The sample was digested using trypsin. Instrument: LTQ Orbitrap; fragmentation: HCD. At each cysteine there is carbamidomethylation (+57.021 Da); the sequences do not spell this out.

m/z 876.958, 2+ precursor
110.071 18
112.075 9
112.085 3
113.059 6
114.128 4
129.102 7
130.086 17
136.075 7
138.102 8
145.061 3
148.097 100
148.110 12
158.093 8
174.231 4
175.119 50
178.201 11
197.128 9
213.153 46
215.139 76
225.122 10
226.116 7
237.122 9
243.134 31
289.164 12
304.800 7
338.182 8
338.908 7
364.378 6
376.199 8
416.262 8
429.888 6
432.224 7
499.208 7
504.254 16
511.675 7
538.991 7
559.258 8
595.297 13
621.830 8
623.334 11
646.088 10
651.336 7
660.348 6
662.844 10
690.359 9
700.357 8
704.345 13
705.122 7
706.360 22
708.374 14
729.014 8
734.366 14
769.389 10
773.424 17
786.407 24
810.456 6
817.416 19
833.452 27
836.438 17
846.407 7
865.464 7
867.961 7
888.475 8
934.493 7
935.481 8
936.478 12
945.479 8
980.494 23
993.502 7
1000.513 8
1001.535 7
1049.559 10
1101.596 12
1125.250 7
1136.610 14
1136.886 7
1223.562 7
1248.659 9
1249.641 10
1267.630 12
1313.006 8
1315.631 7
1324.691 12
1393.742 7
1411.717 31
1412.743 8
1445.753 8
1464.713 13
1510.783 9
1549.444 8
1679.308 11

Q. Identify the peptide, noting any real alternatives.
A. EIVSGMK(me2)YIQHTYR, high, 90%

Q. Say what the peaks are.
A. immonium H (110.071), immonium R-17 (112.085), immonium Y (136.075), y1-17 (158.093), y1 (175.119), a2 (215.139), b2-18 (225.122), b2 (243.134), y2 (338.182), SGMK(me2) internal (432.224), y4-17 (559.258), y10^2 (662.844), y5 (704.345), y11^2 (706.360), b12^2 (708.374), b7 (773.424), p-18^2 (867.961), b8 (936.478), y7 (980.494), b9 (1049.559), y8 (1136.610), y9-18 (1249.641), y10 (1324.691), y11 (1411.717), y12 (1510.783)